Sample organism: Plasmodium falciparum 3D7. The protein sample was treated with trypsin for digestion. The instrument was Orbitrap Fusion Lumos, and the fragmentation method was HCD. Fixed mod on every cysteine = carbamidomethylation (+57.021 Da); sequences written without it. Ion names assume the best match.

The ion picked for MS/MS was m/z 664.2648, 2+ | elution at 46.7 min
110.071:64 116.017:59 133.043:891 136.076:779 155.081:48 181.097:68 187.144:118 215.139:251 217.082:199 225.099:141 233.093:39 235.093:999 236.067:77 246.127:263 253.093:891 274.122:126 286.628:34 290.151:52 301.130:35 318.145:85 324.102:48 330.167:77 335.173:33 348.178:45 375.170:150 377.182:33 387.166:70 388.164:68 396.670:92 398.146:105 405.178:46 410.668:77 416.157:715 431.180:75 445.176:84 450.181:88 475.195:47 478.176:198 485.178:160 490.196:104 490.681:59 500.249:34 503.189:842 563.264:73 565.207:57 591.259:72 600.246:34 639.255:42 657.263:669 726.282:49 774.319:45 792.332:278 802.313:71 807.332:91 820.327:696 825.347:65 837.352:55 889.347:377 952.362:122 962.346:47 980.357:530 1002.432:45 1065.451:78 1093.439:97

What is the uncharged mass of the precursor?
Applying (m/z − 1.00728) × 2 yields 1326.515 Da.

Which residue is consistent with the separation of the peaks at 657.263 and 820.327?
The step is 163.064; tyrosine (Y) has residue mass 163.063 and matches it.

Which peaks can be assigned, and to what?
ion	m/z
immonium H	110.071
immonium C(cam)	133.043
immonium Y	136.076
internal PG	155.081
internal LT-CO	187.144
internal LT	215.139
y2-H2O	217.082
a2	225.099
y2	235.093
internal CL-CO	246.127
b2	253.093
internal CL	274.122
internal HY	301.130
internal PGY	318.145
internal YC	324.102
y3-H2O	330.167
y3	348.178
internal CLT	375.170
a3	388.164
b3-H2O	398.146
internal YSPG	405.178
b7++	410.668
b3	416.157
a4	475.195
internal PGYC	478.176
b4-H2O	485.178
y4-H2O	490.196
b8++	490.681
b4	503.189
internal PGYCL	591.259
b5	600.246
b6-H2O	639.255
b6	657.263
a7	792.332
b7-H2O	802.313
y7-H2O	807.332
b7	820.327
y7	825.347
a8	952.362
b8-H2O	962.346
b8	980.357
a9	1065.451
b9	1093.439

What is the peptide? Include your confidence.
DHYSPGYCLTD, probability 99%

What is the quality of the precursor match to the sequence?
By calculation the m/z is 664.2666, which means an error of -2.7 ppm.

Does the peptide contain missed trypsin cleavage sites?
No, none.